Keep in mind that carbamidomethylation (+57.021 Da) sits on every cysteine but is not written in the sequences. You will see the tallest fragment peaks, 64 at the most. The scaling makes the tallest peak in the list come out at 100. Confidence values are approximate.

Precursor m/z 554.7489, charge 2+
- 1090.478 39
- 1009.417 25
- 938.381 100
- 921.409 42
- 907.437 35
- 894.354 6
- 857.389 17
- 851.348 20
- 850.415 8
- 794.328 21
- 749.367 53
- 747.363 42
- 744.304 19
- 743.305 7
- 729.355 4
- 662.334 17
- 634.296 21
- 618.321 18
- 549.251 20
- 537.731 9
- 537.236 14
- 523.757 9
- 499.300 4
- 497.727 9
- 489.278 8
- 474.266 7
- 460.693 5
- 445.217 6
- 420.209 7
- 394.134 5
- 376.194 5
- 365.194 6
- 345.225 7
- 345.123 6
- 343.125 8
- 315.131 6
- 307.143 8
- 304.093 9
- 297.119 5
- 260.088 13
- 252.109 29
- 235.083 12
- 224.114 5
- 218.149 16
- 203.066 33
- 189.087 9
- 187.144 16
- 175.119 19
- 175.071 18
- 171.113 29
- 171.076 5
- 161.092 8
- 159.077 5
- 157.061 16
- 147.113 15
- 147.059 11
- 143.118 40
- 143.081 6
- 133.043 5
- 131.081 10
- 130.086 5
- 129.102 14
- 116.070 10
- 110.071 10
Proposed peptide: VASGCCEGIR
Match confidence: 0.99
Formula: C42H73N15O16S2; Monoisotopic mass: 1107.4801 Da; Precursor mass error: +2.8 ppm; Share of listed intensity explained: 30%; Cleavages seen: 8 of 9; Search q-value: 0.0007; Measured neutral mass: 1107.483 Da; Order taken from the database: G8-I9
Peak annotations:
mz,ion
175.119,y1
345.225,y3
474.266,y4
634.296,y5
794.328,y6
851.348,y7
938.381,y8
1009.417,y9
171.113,b2
460.693,y8-H2O 2+
143.118,a2
133.043,immonium C(cam)

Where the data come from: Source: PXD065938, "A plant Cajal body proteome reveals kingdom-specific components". This sample is of Nicotiana benthamiana origin. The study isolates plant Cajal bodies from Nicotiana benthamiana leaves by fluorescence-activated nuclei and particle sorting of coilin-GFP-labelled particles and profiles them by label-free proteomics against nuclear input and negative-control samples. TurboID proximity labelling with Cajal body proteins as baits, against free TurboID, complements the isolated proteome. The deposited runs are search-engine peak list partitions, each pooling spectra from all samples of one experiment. Sample conditions: material: leaf nuclear fractions and isolated Cajal bodies; extract: fluorescence-activated sorted nuclei and particles, crosslink reversed; method: label-free, Orbitrap Exploris 480, top20 HCD; pooled peak list. Proteins were digested with trypsin. Peaks come from MaxQuant's processed lists, in which most multiply charged fragments are given as 1+.